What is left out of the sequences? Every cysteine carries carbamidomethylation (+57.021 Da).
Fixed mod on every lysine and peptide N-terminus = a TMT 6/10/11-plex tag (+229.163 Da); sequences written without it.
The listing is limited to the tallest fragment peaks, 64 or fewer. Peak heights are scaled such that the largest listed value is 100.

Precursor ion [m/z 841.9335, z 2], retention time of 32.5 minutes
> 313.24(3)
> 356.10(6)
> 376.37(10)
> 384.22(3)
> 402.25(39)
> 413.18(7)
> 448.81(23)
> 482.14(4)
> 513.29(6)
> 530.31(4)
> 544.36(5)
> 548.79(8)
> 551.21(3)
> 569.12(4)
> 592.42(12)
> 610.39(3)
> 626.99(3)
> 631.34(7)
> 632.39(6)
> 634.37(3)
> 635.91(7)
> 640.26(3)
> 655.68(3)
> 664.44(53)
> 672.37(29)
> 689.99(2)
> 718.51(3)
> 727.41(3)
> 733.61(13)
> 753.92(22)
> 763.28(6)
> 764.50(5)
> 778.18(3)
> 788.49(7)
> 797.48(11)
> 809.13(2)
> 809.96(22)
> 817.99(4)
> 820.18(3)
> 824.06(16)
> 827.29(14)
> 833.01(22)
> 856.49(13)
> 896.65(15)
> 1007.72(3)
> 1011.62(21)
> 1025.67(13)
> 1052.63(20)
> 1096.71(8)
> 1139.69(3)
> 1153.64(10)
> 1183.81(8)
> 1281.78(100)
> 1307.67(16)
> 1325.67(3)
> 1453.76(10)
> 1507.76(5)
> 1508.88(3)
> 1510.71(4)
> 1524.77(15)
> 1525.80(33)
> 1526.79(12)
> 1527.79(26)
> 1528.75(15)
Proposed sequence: DQAQPSPVTQPGASA - 0.90
Modified residues: only the fixed ones; Formula: C68[13C]4H116N19[15N]O26; Theoretical neutral mass: 1681.8474 Da; Mass error: +3.0 ppm; Share of listed intensity explained: 37%; Cleavages seen: 6 of 14; Protein match: Signal peptide peptidase-like 2B (SPPL2B, Q8TCT7); Taxon: Homo sapiens; Precursor neutral mass: 1681.852 Da; Order taken from the database: D1-A3, P5-S6, P7-V8, P11-A15
Annotated peaks:
> 313.24(3) unknown
> 356.10(6) unknown
> 376.37(10) unknown
> 384.22(3) y5-H2O
> 402.25(39) y5
> 413.18(7) unknown
> 448.81(23) unknown
> 482.14(4) unknown
> 513.29(6) y6-NH3
> 530.31(4) y6
> 544.36(5) b3
> 548.79(8) unknown
> 551.21(3) unknown
> 569.12(4) unknown
> 592.42(12) unknown
> 610.39(3) unknown
> 626.99(3) unknown
> 631.34(7) y7
> 632.39(6) unknown
> 634.37(3) unknown
> 635.91(7) unknown
> 640.26(3) unknown
> 655.68(3) unknown
> 664.44(53) unknown
> 672.37(29) b4
> 689.99(2) unknown
> 718.51(3) unknown
> 727.41(3) unknown
> 733.61(13) unknown
> 753.92(22) unknown
> 763.28(6) unknown
> 764.50(5) unknown
> 778.18(3) unknown
> 788.49(7) unknown
> 797.48(11) unknown
> 809.13(2) unknown
> 809.96(22) unknown
> 817.99(4) unknown
> 820.18(3) unknown
> 824.06(16) unknown
> 827.29(14) unknown
> 833.01(22) precursor-H2O++
> 856.49(13) b6
> 896.65(15) unknown
> 1007.72(3) unknown
> 1011.62(21) y11
> 1025.67(13) unknown
> 1052.63(20) b8
> 1096.71(8) unknown
> 1139.69(3) y12
> 1153.64(10) b9
> 1183.81(8) unknown
> 1281.78(100) b10
> 1307.67(16) unknown
> 1325.67(3) unknown
> 1453.76(10) unknown
> 1507.76(5) unknown
> 1508.88(3) unknown
> 1510.71(4) unknown
> 1524.77(15) unknown
> 1525.80(33) unknown
> 1526.79(12) unknown
> 1527.79(26) unknown
> 1528.75(15) unknown

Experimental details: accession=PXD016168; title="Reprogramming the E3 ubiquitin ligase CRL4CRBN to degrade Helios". Sample from Homo sapiens. Recorded for this sample: run type: fraction series; strain: Jurkat; material: cells; health: T-cell acute lymphoblastic leukemia cell line; time: 4 hours; tmt channels: vehicle (DMSO) x3, ALV1 1 µM, ALV2 1 µM; fraction: 16. Cleavage enzyme: trypsin. Peptides were fragmented with CID and the spectra were recorded on Orbitrap Fusion Lumos. Fragment m/z values are accurate only to about 0.5.